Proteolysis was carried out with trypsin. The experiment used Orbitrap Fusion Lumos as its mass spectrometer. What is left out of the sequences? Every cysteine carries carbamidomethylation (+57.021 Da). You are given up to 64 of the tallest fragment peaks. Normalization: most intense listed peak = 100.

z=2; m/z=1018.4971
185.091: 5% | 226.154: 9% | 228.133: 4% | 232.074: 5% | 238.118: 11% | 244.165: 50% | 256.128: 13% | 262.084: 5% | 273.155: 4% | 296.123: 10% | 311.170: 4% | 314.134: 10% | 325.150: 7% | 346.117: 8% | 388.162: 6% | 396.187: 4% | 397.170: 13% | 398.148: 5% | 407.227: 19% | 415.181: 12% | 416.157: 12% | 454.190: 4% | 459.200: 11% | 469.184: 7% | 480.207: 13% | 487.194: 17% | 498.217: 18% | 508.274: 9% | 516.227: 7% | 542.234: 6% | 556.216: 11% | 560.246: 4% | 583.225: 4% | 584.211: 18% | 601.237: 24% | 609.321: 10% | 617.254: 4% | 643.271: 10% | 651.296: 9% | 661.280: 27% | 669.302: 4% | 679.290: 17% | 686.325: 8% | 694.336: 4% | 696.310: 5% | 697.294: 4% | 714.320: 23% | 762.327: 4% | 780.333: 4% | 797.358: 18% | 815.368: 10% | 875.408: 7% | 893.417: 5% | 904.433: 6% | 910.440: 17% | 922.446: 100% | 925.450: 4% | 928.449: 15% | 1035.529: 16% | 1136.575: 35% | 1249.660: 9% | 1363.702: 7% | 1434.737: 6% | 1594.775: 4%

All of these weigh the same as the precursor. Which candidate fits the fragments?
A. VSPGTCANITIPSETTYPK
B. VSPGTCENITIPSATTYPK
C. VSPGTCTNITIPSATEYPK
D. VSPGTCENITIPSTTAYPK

VSPGTCANITIPSETTYPK, choice A. For the b and y ions, the match counts are 12 for A, 7 for B, 5 for C and 5 for D.

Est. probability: 0.99
Peak annotations:
244.165 → y2 +PK
407.227 → y3 +Y
508.274 → y4 +T
609.321 → y5 +T
922.446 → y8 +PSE
1035.529 → y9 +I
1136.575 → y10 +T
1249.660 → y11 +I
1363.702 → y12 +N
1434.737 → y13 +A
1594.775 → y14 +C
925.450 → y17^2 +PGT
226.154 → y2-H2O
904.433 → y8-H2O
238.118 → internal-PGT-H2O
256.128 → internal-PGT
296.123 → internal-PSE-H2O
314.134 → internal-PSE
346.117 → internal-CAN
415.181 → internal-PSET
416.157 → internal-PGTC
459.200 → internal-CANI
487.194 → internal-PGTCA
516.227 → internal-PSETT
601.237 → internal-PGTCAN
679.290 → internal-PSETTY